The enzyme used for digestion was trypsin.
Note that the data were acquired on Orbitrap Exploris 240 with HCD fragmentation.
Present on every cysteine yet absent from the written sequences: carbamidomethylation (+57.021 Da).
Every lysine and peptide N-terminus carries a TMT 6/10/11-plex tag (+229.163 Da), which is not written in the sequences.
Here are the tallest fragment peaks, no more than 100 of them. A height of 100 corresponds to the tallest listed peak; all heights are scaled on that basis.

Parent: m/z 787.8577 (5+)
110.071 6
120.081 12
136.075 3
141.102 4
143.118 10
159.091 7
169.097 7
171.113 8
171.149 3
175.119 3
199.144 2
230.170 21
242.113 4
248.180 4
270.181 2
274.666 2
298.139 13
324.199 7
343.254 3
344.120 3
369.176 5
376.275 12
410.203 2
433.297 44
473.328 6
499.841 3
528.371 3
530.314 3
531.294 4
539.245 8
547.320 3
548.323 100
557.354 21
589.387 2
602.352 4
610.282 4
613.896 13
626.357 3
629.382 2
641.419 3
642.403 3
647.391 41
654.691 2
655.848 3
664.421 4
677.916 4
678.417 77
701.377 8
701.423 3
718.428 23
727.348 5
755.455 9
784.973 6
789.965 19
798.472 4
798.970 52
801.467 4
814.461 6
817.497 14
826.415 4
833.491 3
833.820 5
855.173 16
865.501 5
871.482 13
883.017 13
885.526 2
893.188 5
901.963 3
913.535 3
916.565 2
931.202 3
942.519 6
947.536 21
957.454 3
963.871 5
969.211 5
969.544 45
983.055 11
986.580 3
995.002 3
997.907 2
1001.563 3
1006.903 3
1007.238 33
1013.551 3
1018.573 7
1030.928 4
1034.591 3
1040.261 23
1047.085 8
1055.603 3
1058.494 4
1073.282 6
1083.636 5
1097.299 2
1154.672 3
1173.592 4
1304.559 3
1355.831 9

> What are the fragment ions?
y1 +K 376.275, y2 +G 433.297, y3 +N(deam) 548.323, y3^2 274.666, y4 +V 647.391, y4^2 324.199, y5 +A 718.428, y6 +V 817.497, y7 +V 916.565, b4 641.419, b5^2 +K 499.841, b6^2 +D 557.354, b7^2 +I 613.896, b8 +E 1355.831, b8^2 678.417, b10^2 +PG 755.455, b11^2 +S 798.970, b13^2 +PA 883.017, b14^2 +E 947.536, b15^2 +A 983.055, b16^2 +A 1018.573, b17^2 +G 1047.085, b19^3 +LK 855.173, b20^3 +N 893.188, b21^3 +N 931.202, b22^3 +D 969.544, b23^3 +L 1007.238, b24^3 +V 1040.261, b25^3 +V 1073.282, y3-H2O 530.314, y3-NH3 531.294, y4-H2O 629.382, y13-NH3^2 913.535, b11-H2O^2 789.965, internal PA-CO 141.102, internal GL-CO 143.118, internal PA 169.097, internal GL 171.113, internal VV-CO 171.149, internal VV 199.144, internal PGS 242.113, internal VVA 270.181, internal PAE 298.139, internal NND 344.120, internal PAEA 369.176, internal PGSPA 410.203, internal GLK 528.371, internal PGSPAE 539.245, internal KNND 701.377, intact tag 230.170

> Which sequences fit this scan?
GQIIKDIEPGSPAEAAGLKNNDLVVAVN(deam)GK [firm, 99%]